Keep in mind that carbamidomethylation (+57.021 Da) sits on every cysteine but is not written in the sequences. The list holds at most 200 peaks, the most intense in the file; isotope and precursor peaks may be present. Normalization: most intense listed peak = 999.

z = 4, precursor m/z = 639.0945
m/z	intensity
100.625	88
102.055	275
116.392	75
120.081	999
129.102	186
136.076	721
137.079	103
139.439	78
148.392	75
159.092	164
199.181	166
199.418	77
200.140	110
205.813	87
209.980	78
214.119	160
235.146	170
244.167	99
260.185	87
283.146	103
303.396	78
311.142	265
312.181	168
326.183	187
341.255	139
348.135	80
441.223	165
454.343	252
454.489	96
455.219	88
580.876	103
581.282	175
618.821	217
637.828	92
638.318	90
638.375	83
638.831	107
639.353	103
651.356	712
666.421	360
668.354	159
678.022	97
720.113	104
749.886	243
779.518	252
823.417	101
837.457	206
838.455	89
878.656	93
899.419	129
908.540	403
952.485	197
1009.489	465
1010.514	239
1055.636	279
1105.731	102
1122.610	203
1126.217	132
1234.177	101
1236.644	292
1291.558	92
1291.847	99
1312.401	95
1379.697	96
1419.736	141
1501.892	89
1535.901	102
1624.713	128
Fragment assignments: {"120.081": "immonium F", "136.076": "immonium Y", "651.356": "y5+", "1009.489": "y8+", "908.540": "b8+", "666.421": "b6+", "1236.644": "y10+", "1055.636": "b9+", "102.055": "immonium E", "311.142": "int(FY)", "454.343": "b4+", "779.518": "b7+", "749.886": "y12++", "618.821": "y10++", "837.457": "y6+", "952.485": "y7+", "326.183": "y5++", "312.181": "y2+", "441.223": "y3+", "159.092": "immonium W", "214.119": "int(VN)", "668.354": "y11++", "341.255": "b3+", "137.079": "immonium Y M+1", "283.146": "int(FY-CO)", "823.417": "y13++", "838.455": "y6+ M+1", "455.219": "int(PDLE)"}
ID: KVLLPDLEFYVNLGDWPLEHR
Probability: 0.99
Other contenders: n/a
PTMs: none | Elemental formula: C121H181N29O32 | Mass error: +2.4 ppm | Matched intensity: 64% | Bonds covered: 14 of 20 | Protein: Protein O-glucosyltransferase 3 (POGLUT3, Q7Z4H8) | Position in protein: 228-248 | Organism: Homo sapiens | Measured neutral mass: 2552.349 Da

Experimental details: The analysed material came from Homo sapiens. Digestion was done with trypsin. Fragmentation technique: HCD.